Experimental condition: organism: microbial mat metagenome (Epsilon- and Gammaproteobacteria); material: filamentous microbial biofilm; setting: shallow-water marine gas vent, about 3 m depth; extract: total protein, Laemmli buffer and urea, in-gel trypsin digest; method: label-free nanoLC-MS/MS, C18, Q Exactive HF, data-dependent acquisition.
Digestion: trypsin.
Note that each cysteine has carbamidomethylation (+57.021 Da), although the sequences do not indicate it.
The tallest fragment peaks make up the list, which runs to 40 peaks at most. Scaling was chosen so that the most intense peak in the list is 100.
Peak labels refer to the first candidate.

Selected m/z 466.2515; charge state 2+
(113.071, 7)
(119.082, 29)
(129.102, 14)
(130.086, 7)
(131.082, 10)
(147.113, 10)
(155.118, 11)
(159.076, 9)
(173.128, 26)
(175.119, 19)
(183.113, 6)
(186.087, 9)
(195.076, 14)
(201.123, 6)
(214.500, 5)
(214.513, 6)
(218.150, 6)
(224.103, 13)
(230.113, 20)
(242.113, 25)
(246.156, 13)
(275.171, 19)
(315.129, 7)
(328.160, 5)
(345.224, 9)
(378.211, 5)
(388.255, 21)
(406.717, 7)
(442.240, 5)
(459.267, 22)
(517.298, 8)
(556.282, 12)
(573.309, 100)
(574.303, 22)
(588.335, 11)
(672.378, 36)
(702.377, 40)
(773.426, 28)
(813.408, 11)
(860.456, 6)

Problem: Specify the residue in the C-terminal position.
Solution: R (arginine).

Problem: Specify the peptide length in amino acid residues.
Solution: Peptide length = 9 residues.

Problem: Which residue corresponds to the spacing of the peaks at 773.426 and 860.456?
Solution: Here the gap is 87.030, a match for serine (S) with its residue mass of 87.032.

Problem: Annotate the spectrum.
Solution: y1 (175.119), y2 (246.156), y3 (345.224), y4 (459.267), y5 (573.309), y6 (672.378), y7 (773.426), y8 (860.456), b2 (159.076), y4-NH3 (442.240), y5-NH3 (556.282), y7-H2O^2 (378.211), b3-H2O (242.113), a2 (131.082), int(TV-CO) (173.128), int(TV-H2O) (183.113), int(TV) (201.123), int(VNN) (328.160)

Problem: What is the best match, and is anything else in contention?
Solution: ASTVNNVAR
Assignment confidence: very high, 99%
Not ruled out: none